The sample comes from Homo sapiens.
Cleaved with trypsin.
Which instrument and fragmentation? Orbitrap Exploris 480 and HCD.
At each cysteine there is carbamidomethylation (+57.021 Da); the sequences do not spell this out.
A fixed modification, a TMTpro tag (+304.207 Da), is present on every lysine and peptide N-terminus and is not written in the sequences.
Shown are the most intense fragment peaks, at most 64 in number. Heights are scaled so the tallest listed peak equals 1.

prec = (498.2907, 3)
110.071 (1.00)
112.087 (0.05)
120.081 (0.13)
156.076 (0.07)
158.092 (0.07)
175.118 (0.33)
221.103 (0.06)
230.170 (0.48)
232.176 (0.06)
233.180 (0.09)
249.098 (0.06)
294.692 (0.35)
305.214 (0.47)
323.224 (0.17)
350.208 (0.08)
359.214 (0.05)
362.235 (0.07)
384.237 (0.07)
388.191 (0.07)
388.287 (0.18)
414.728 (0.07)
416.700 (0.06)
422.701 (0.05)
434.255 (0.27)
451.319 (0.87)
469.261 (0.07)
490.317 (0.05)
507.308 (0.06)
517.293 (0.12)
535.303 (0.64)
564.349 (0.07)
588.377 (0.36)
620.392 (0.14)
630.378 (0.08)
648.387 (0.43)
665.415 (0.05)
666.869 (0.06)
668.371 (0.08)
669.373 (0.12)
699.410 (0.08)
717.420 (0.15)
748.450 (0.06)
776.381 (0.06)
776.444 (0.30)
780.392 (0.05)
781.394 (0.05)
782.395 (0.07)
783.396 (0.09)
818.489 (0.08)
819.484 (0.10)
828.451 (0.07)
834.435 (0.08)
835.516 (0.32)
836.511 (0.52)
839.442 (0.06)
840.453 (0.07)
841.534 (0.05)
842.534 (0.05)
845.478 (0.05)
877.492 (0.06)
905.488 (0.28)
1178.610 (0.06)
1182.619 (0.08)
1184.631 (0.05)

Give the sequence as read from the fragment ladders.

The precursor appears at m/z 498.2907 with charge 3+; its neutral mass is 1491.850 Da.

y ladder from the C-terminus, baseline water + proton = 19.018:
y1 451.319: +432.301 = K(+304.21)
y2 588.377: +137.058 = H
y3 717.420: +129.043 = a gap consistent with E
y4 845.478: +128.058 = Q
Subtract the last y ion from the whole peptide (MH+): 647.38 = an open gap

b ladder from the N-terminus, baseline proton = 1.007:
b1 434.255: +433.248 = E with the terminal +304.21
b2 535.303: +101.048 = T
b3 648.387: +113.084 = L/I
b4 776.444: +128.057 = Q
b5 905.488: +129.044 = a gap consistent with E
Final b -> MH+ less water: 569.36 = a gap that may be H + K(+304.21) (this step gives no order)

Putting the steps together: ETLQ{129.044}HK. This is not a full sequence. I and L are not distinguished.

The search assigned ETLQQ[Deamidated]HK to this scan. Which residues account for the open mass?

129.044 = Q[Deamidated] (calculated 129.043)
Peptide mass: 1491.854 Da (calculated).

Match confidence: firm
Labelled peaks: 451.319 -> y1; 588.377 -> y2; 294.692 -> y2++; 717.420 -> y3; 359.214 -> y3++; 845.478 -> y4; 434.255 -> b1; 535.303 -> b2; 648.387 -> b3; 776.444 -> b4; 905.488 -> b5; 699.410 -> y3-H2O; 828.451 -> y4-NH3; 414.728 -> y4-NH3++; 517.293 -> b2-H2O; 630.378 -> b3-H2O; 507.308 -> a2; 620.392 -> a3; 748.450 -> a4; 877.492 -> a5; 110.071 -> H immonium; 305.214 -> intact tag